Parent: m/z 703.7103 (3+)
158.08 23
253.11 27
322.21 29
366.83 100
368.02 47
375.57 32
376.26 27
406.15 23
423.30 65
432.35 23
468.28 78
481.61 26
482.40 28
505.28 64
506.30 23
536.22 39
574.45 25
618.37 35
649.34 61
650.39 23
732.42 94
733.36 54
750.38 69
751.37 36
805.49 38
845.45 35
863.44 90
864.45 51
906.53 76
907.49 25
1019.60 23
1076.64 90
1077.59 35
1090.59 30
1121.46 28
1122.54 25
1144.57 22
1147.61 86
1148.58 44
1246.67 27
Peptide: HDDPALTLVAGLTSNK(+8.01)PTDK(+8.01)
Confidence in the match: 99%
Other possibilities: n/a
Modifications: a heavy SILAC label on K16 and a heavy SILAC label on K20 | Calculated mass: 2108.1084 Da | Precursor mass error: +0.3 ppm | Protein: Pyridoxal-dependent decarboxylase domain-containing protein 1 (PDXDC1, Q6P996) | Organism: Homo sapiens | Order not fixed by the main ion series: H1-D2, D3-A5, S14-K16, P17-K20
Peak identities:
158.08 23 ?
253.11 27 b2
322.21 29 ?
366.83 100 ?
368.02 47 ?
375.57 32 b7(2+)
376.26 27 ?
406.15 23 ?
423.30 65 ?
432.35 23 b8(2+)
468.28 78 y4
481.61 26 b9(2+) or y14-H2O(3+)
482.40 28 ?
505.28 64 ?
506.30 23 ?
536.22 39 b5
574.45 25 y11(2+)
618.37 35 ?
649.34 61 b6
650.39 23 b6 iso1
732.42 94 ?
733.36 54 ?
750.38 69 b7
751.37 36 b7 iso1
805.49 38 y7
845.45 35 b8-H2O
863.44 90 b8
864.45 51 b8 iso1
906.53 76 y8
907.49 25 y8 iso1
1019.60 23 y9
1076.64 90 y10
1077.59 35 y10 iso1
1090.59 30 b11
1121.46 28 ?
1122.54 25 ?
1144.57 22 ?
1147.61 86 y11
1148.58 44 y11 iso1
1246.67 27 y12

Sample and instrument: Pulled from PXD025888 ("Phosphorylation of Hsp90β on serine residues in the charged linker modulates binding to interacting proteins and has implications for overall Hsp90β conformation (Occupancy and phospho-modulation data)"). The sample was taken from Homo sapiens. What were the spectra measured on? Orbitrap Fusion. Expect fragment mass errors of up to 0.5 m/z.